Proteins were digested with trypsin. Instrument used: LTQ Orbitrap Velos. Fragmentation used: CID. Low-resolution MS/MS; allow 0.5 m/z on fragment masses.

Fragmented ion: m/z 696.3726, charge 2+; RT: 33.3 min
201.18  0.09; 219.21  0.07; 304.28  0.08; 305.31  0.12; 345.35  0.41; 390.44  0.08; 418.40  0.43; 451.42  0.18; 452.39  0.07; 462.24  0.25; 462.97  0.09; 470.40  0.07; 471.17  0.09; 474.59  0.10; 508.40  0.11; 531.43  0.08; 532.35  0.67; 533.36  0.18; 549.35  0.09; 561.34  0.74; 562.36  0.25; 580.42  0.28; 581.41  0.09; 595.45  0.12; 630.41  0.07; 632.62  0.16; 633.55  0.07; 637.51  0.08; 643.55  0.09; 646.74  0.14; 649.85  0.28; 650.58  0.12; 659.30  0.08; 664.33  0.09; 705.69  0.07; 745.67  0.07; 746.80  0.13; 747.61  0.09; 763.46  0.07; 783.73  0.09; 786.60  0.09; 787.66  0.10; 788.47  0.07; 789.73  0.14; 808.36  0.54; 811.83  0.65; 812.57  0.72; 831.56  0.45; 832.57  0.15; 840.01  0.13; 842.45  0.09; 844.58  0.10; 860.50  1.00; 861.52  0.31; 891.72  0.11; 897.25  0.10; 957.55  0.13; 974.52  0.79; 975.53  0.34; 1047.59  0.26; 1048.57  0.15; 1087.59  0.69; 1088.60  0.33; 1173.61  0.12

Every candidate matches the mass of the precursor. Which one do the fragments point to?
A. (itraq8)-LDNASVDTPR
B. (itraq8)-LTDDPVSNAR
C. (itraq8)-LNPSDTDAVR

C

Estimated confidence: probable
Peak identities:
345.35 y3 +AVR
561.34 y5 +TD
763.46 y7 +SD
860.50 y8 +P
974.52 y9 +N
418.40 b1 +(itraq8)-L
532.35 b2 +N
831.56 b5 +PSD
1047.59 b7 +TD
659.30 y6-NH3
842.45 y8-H2O
957.55 y9-NH3
390.44 a1
533.36 b2 isotope
562.36 y5 isotope
832.57 b5 isotope
861.52 y8 isotope
975.53 y9 isotope
1048.57 b7 isotope